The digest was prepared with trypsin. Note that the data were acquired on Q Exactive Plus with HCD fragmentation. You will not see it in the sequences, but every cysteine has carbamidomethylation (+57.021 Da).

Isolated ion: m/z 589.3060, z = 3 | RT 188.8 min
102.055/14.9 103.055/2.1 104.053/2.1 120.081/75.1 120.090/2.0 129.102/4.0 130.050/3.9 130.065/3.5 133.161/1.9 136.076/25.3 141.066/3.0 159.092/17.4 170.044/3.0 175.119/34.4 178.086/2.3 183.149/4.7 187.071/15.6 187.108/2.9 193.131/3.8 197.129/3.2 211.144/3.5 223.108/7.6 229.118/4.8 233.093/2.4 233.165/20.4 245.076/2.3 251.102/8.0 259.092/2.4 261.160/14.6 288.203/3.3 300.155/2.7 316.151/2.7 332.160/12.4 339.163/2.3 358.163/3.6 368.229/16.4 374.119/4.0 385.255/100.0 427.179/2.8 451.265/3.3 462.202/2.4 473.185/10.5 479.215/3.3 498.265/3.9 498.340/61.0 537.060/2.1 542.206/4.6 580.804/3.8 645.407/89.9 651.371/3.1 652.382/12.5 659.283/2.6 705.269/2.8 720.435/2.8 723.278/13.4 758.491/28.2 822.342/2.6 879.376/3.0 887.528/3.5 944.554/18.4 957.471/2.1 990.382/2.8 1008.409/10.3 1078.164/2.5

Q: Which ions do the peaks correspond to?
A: 175.119 y1 +R, 288.203 y2 +I, 385.255 y3 +P, 193.131 y3++, 498.340 y4 +I, 645.407 y5 +F, 758.491 y6 +L, 887.528 y7 +E, 944.554 y8 +G, 251.102 b2 +YS, 479.215 b4 +VE, 723.278 b6 +ED, 822.342 b7 +V, 879.376 b8 +G, 1008.409 b9 +E, 368.229 y3-NH3, 233.093 b2-H2O, 332.160 b3-H2O, 705.269 b6-H2O, 223.108 a2, 183.149 internal IP-CO, 187.071 internal GE, 187.108 internal SV, 211.144 internal IP, 229.118 internal VE, 233.165 internal LF-CO, 245.076 internal ED, 259.092 internal EE, 261.160 internal LF, 300.155 internal GEL, 316.151 internal SVE, 358.163 internal VEE, 374.119 internal EED, 473.185 internal VEED, 102.055 imm E, 120.081 imm F, 136.076 imm Y

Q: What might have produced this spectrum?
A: YSVEEDVGELFIPIR
How sure: 99%

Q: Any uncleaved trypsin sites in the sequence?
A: No missed cleavages.